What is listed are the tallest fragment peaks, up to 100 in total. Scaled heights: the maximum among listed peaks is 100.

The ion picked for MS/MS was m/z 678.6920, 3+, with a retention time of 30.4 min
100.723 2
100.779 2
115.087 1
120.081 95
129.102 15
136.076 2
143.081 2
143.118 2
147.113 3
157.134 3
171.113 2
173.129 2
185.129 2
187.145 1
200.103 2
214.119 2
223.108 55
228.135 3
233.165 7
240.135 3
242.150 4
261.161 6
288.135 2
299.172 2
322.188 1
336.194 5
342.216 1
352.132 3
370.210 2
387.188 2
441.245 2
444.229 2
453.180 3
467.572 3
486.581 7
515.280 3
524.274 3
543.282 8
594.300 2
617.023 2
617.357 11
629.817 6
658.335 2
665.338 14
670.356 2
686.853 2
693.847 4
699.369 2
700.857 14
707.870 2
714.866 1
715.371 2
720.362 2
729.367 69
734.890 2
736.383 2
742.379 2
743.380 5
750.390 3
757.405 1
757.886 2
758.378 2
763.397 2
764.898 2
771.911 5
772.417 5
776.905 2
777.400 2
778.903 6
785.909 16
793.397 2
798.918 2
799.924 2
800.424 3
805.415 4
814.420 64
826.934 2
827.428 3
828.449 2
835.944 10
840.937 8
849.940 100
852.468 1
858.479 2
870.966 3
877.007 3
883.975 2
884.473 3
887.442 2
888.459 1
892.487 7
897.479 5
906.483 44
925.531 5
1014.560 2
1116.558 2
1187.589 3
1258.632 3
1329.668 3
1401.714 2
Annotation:
* 849.940 = b18^2
* 120.081 = imm. F
* 729.367 = b15^2
* 814.420 = b17^2
* 223.108 = y2
* 906.483 = b19^2
* 785.909 = b16^2
* 665.338 = b13^2
* 700.857 = b14^2
* 840.937 = b18-H2O^2
* 233.165 = int(LF-CO)
* 261.161 = int(LF)
* 629.817 = b12^2
* 772.417 = b6
* 897.479 = b19-H2O^2
* 336.194 = y3
* 805.415 = b17-H2O^2
* 242.150 = int(AGL)
* 157.134 = int(AL-CO)
* 515.280 = b4
* 240.135 = b2-H2O
* 1258.632 = b12
* 1187.589 = b11
* 1329.668 = b13
* 228.135 = int(GLG)
* 594.300 = b11^2
* 299.172 = int(AGLG)
* 1116.558 = b10
* 143.118 = int(GL-CO)
* 777.400 = b16-NH3^2
* 720.362 = b15-H2O^2
* 776.905 = b16-H2O^2
* 143.081 = int(AA)
* 387.188 = b3
* 171.113 = int(GL)
* 444.229 = b7^2
* 200.103 = int(GAA)
* 185.129 = int(AL)
* 887.442 = b7
* 214.119 = int(AAA)
* 115.087 = int(AA-CO)
Matches:
  KEEKKEDTGAAAAAGLGALFG 0.99
Modifications: none; Elemental formula: C88H144N24O31; Error: +5.5 ppm; Backbone bonds with an ion: 14 of 20; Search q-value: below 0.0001; Source protein: Large ribosomal subunit protein P1 (P1, Q6M0L2); Taxon: Methanococcus maripaludis; Neutral mass: 2033.054 Da; Order not shown by the fragments: K1-E3, K5-E6, T8-A10, F20-G21

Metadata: The study covers Nitratidesulfovibrio vulgaris str. Hildenborough and Methanococcus maripaludis S2. Conditions of this sample: treatment: monoculture; material: whole cells; medium: CCMA medium, anaerobic, 37 °C; time: stationary phase. enzyme=trypsin. How were the spectra acquired? On Orbitrap Exploris 480, using HCD.